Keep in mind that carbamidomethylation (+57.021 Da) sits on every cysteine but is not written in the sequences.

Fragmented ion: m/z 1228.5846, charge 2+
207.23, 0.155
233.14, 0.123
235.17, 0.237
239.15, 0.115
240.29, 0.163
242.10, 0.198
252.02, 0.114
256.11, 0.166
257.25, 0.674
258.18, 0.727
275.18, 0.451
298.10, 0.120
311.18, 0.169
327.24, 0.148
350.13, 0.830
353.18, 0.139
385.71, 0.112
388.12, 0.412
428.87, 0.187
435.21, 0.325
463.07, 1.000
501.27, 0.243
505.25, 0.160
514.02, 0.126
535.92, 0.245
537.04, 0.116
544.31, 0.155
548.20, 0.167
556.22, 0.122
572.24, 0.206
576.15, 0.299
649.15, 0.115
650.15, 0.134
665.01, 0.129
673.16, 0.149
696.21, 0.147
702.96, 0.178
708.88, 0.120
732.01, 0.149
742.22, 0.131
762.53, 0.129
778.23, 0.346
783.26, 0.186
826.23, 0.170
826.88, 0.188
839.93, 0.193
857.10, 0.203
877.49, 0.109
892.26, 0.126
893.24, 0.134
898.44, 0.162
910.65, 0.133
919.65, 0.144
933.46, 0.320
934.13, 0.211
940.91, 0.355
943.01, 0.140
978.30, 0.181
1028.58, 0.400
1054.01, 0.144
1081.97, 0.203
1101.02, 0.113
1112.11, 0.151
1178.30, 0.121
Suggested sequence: AYDIISDIHGCYDEMTALIQK (prob. 99%)
Theoretical neutral mass: 2455.1399 Da; Cleavages seen: 12 of 20; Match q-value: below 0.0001; Source protein: Bis(5'-nucleosyl)-tetraphosphatase PrpE [asymmetrical] (prpE, O31614); Residues: 2-22; Precursor neutral mass: 2455.155 Da; Order not shown by the fragments: A1-Y2, S6-D7, G10-D13, E14-T16, Q20-K21
Fragment assignments:
| m/z | ion |
|---|---|
| 463.07 | b4 |
| 350.13 | b3 |
| 257.25 | y2-H2O |
| 275.18 | y2 |
| 388.12 | y3 |
| 1028.58 | b9 |
| 940.91 | y16++ |
| 778.23 | b7 |
| 435.21 | a4 |
| 933.46 | y8 |
| 576.15 | b5 |
| 501.27 | y4 |
| 235.17 | b2 |
| 572.24 | y5 |
| 839.93 | y14++ |
| 783.26 | y13++ |
| 548.20 | a5 |
| 207.23 | a2 |
| 1054.01 | y18++ |

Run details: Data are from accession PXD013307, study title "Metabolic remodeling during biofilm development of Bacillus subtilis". Biological source: Bacillus subtilis subsp. subtilis NCIB 3610 = ATCC 6051 = DSM 10. Conditions of this sample: strain: NCIB 3610; material: pellicle biofilm cells; time: 28 h. Digestion enzyme: trypsin. The data were collected using HCD fragmentation. Fragments were measured at unit resolution, so match them within 0.5 m/z.